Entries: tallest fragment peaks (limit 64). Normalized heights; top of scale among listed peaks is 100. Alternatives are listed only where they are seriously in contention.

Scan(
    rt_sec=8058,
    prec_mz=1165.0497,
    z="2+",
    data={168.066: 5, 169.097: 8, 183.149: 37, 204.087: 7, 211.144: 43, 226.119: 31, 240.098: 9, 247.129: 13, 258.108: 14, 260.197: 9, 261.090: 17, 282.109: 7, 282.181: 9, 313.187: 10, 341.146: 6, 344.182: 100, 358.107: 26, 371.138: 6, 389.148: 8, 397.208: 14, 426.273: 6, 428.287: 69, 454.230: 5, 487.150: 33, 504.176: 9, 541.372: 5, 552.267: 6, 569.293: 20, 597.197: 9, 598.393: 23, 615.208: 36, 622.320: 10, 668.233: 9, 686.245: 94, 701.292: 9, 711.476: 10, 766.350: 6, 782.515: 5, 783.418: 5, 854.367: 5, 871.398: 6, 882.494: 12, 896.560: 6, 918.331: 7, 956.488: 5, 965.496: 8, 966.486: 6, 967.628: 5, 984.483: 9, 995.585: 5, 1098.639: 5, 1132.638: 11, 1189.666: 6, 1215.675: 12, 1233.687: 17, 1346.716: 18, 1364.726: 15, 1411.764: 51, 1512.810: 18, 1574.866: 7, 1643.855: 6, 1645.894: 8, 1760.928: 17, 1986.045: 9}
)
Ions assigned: 169.097 is int(PA), 183.149 is int(LP-CO), 211.144 is int(LP), 240.098 is int(EQ-H2O), 258.108 is int(EQ), 260.197 is y2, 261.090 is int(ME), 282.181 is int(LPA), 358.107 is b3, 371.138 is int(MEQ-H2O), 389.148 is int(MEQ), 428.287 is y4, 487.150 is b4, 504.176 is int(DMEQ), 541.372 is y5, 597.197 is b5-H2O, 598.393 is y6, 615.208 is b5, 668.233 is b6-H2O, 686.245 is b6, 711.476 is y7, 782.515 is y8, 896.560 is y9, 918.331 is b8, 1098.639 is y11, 1411.764 is y14, 1512.810 is y15, 1643.855 is y16
Matches:
  [Gln->pyro-Glu]-QDMEQAMTPSEMANALGLPALK - 0.99
Modifications: cyclisation to pyroglutamate on the N-terminus
Theoretical neutral mass: 2328.0800 Da
Precursor mass error: +2.1 ppm
Cleavages seen: 14 of 21
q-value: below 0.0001

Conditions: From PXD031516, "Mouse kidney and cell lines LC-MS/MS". Taxon: Mus musculus. Recorded for this sample: genotype: wild type. Proteins were subjected to digestion with trypsin. Peptides were fragmented with HCD.